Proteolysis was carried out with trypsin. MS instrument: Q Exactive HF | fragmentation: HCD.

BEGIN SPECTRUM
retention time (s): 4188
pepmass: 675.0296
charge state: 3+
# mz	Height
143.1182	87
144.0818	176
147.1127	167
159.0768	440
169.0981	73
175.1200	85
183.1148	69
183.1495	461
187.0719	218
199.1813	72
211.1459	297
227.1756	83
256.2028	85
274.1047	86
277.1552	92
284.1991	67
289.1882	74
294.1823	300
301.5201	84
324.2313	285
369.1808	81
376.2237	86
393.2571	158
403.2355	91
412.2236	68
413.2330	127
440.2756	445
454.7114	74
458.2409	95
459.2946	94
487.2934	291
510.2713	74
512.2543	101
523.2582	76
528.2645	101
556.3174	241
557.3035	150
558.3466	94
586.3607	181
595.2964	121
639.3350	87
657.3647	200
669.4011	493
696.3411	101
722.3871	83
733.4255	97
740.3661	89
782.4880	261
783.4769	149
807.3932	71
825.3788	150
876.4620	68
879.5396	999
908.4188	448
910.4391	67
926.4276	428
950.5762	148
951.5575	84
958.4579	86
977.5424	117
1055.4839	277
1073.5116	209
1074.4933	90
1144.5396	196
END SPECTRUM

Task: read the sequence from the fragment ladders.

Precursor m/z 675.0296, charge 3+, neutral mass 2022.067 Da.

y series, C-terminal residue first, counted from water plus a proton (19.018):
y1 147.1127: +128.0949 = K
y2 294.1823: +147.0696 = F
y3 393.2571: +99.0748 = V
y4 556.3174: +163.0603 = Y
y5 669.4011: +113.0837 = L/I
y6 782.4880: +113.0869 = L/I
y7 879.5396: +97.0516 = P
y8 950.5762: +71.0366 = A
Beyond the last y ion, up to the whole peptide (MH+): 1072.50 = unidentified residues

The b series goes from the N-terminus, and its starting value is a proton (1.007):
b(n) 187.0719: +186.0646 = a gap that could be W, or A + D, or E + G
b(n) 274.1047: +87.0328 = S
b(n) 595.2964: +321.1917 = unidentified residues
b(n) 696.3411: +101.0447 = T
b(n) 825.3788: +129.0377 = E
b(n) 926.4276: +101.0488 = T
b(n) 1073.5116: +147.0840 = F
b(n) 1144.5396: +71.0280 = A

That gives [gap 186.0646]S[gap 321.1917]TETFAPLLYVFK; these steps do not settle the rest. I and L are not distinguished.

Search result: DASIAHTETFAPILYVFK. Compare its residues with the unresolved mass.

186.0646 Da is DA, whose residues add up to 186.064.
321.1917 Da is IAH, whose residues add up to 321.180.
Peptide mass: 2022.046 Da (calculated).

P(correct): 0.99
Labelled peaks: 147.1127: y1; 159.0768: a2; 169.0981: AP internal; 183.1495: PI-CO internal; 187.0719: b2; 199.1813: IL-CO internal; 211.1459: PI internal; 227.1756: IL internal; 274.1047: b3; 277.1552: y2-NH3; 294.1823: y2; 324.2313: PIL internal; 369.1808: b4-H2O; 376.2237: y3-NH3; 393.2571: y3; 440.2756: y7++; 454.7114: b9-H2O++; 487.2934: PILY internal; 556.3174: y4; 586.3607: PILYV internal; 595.2964: b6; 669.4011: y5; 696.3411: b7; 782.4880: y6; 825.3788: b8; 879.5396: y7; 908.4188: b9-H2O; 926.4276: b9; 950.5762: y8; 1055.4839: b10-H2O; 1073.5116: b10; 1144.5396: b11